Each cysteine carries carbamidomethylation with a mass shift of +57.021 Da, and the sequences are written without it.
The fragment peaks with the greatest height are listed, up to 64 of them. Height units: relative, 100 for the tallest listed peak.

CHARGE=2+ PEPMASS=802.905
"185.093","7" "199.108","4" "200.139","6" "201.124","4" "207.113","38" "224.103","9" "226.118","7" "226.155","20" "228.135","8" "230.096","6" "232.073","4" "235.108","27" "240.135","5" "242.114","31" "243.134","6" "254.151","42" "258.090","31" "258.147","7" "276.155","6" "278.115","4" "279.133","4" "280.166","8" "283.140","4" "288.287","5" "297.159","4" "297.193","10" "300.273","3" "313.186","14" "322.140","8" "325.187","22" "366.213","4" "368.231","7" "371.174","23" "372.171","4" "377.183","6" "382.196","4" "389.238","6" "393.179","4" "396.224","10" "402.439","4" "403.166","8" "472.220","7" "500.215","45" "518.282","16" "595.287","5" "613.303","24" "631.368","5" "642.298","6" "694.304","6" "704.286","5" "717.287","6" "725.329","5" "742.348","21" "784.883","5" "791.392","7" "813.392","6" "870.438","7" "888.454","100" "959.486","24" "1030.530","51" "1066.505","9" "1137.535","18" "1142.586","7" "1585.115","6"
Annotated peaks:
mz,ion
207.113,a2
224.103,int. SPG-H2O
228.135,int. GVA
235.108,b2
240.135,int. AAP
242.114,int. SPG
254.151,int. PGV
258.147,y2-H2O
276.155,y2
322.140,b3
325.187,int. PGVA
371.174,int. PCL
389.238,y3
396.224,int. PGVAA
403.166,int. CLE
500.215,int. PCLE
518.282,y4
613.303,int. PCLEI
631.368,y5
742.348,int. PCLEIE
791.392,y6
870.438,y7-H2O
888.454,y7
959.486,y8
1030.530,y9
Proposed sequence: AYSPGVAAPCLEIEK (99%)
PTMs: only the fixed ones | Share of listed intensity explained: 67% | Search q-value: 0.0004 | Residues whose order the peaks leave open: A1-Y2, P4-V6, E14-K15

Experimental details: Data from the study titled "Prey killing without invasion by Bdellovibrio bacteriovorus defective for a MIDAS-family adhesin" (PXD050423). The sample: organism: Escherichia coli prey with Bdellovibrio bacteriovorus predator; strain: B. bacteriovorus HD100 Δbd0875 on E. coli S17-1; material: empty bdelloplasts enriched by Percoll gradient; genotype: predator deletion of bd0875 (MIDAS adhesin). Proteins were proteolysed with trypsin. Mass spectrometer: Q Exactive. Fragmentation method: HCD.